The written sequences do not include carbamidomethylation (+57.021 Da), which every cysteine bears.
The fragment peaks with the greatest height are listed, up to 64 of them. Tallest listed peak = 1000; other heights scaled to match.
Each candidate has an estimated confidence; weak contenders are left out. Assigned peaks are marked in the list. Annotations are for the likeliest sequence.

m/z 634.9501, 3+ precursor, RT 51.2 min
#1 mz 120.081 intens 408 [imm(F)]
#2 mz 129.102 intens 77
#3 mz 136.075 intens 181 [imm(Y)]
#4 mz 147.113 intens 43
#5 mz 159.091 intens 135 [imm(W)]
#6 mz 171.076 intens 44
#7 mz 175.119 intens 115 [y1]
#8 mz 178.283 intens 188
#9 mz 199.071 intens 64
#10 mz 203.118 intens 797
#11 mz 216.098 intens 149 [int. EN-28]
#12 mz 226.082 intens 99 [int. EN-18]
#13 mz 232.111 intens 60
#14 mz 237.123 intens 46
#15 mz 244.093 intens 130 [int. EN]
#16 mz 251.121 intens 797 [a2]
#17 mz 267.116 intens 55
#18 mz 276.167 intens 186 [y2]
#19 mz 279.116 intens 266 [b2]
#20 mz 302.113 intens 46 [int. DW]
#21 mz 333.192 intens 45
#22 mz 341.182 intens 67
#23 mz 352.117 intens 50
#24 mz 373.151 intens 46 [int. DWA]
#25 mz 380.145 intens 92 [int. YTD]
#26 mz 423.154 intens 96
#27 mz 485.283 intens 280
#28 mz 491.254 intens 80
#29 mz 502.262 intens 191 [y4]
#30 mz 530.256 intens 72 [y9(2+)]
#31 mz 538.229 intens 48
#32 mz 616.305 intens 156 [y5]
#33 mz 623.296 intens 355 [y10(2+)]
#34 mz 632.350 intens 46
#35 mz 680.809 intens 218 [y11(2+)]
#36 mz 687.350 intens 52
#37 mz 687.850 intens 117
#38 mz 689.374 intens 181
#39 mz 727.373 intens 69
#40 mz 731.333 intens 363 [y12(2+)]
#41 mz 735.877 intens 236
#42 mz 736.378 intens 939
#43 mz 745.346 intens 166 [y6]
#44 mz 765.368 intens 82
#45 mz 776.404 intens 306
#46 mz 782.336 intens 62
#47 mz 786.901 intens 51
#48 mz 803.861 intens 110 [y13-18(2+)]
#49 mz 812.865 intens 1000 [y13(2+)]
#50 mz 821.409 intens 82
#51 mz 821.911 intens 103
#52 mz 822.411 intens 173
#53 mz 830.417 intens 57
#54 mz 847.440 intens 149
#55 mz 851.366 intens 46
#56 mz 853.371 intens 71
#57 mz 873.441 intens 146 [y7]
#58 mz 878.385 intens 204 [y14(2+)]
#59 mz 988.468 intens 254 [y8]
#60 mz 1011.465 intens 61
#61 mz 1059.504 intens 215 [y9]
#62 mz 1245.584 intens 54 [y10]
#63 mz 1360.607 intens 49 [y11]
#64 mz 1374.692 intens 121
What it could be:
1. FMYTDWADKENPETR (firm)
Elemental formula: C84H119N21O28S | Calculated mass: 1901.8254 Da | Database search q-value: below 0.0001 | Order not fixed by the main ion series: P12-E13

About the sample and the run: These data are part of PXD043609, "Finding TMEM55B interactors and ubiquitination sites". Taxonomy: Homo sapiens. Experimental condition: strain: U2OS; material: cells; genotype: overexpression of TMEM55B-GFP; extract: GFP immunoprecipitation, gel bands. The peptides come from proteins digested with trypsin. Instrument and fragmentation method: Orbitrap Fusion Lumos, HCD.